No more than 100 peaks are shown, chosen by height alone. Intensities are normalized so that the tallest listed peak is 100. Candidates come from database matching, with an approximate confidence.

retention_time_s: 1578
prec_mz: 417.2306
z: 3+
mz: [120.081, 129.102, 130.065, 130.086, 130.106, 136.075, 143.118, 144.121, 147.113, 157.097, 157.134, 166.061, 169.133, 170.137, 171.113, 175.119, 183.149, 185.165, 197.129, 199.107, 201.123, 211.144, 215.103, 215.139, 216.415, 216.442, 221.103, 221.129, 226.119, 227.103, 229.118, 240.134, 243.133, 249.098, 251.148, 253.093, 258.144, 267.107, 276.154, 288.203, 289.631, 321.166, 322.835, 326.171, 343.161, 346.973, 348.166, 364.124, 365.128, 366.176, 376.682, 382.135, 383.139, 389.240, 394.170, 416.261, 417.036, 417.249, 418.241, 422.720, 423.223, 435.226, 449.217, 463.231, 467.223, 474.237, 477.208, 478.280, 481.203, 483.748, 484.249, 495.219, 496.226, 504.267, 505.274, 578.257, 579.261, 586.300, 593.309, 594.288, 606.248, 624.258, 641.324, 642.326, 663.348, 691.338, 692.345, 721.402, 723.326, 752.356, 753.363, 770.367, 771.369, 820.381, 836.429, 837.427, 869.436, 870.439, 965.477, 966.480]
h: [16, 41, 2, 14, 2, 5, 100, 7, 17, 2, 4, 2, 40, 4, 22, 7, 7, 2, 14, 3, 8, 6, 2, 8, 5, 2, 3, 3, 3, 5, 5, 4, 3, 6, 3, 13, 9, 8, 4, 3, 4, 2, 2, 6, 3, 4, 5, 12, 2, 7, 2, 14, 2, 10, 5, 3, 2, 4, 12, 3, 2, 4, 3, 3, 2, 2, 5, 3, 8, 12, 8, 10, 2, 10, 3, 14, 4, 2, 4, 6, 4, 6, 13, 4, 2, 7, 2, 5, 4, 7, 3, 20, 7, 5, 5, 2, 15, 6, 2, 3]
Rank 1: GILPVEHDLEK (very high)
PTMs: none
Backbone bonds with an ion: 9 of 10
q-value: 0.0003
Source protein: Oxidoreductase-like protein (AA0117_g11615, A0A177DZ95)
Location: 289-299
Residues the ladder does not order: G1-I2
Annotated peaks: 129.102 y1-H2O; 130.086 y1-NH3; 130.106 y1-H2O isotope; 143.118 a2; 144.121 a2 isotope; 147.113 y1; 171.113 b2; 258.144 y2-H2O; 276.154 y2; 321.166 y5++; 322.835 y8+++; 326.171 internal-PVE; 348.166 internal-VEH-H2O; 364.124 internal-EHD-H2O; 365.128 internal-EHD-H2O isotope; 366.176 internal-VEH; 376.682 y6-H2O++; 382.135 internal-EHD; 383.139 internal-EHD isotope; 389.240 y3; 435.226 y7++; 463.231 internal-PVEH; 481.203 internal-VEHD; 483.748 y8++; 484.249 y8++ isotope; 495.219 internal-EHDL; 496.226 internal-EHDL isotope; 504.267 y4; 505.274 y4 isotope; 578.257 internal-PVEHD; 579.261 internal-PVEHD isotope; 641.324 y5; 642.326 y5 isotope; 691.338 internal-PVEHDL; 692.345 internal-PVEHDL isotope; 752.356 y6-H2O; 753.363 y6-H2O isotope; 770.367 y6; 771.369 y6 isotope; 869.436 y7; 870.439 y7 isotope; 966.480 y8

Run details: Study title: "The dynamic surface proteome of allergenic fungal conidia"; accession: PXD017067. Sample details: organism: Alternaria alternata; material: resting conidia. Peptides were produced with trypsin as the protease. The measurements were made on Q Exactive.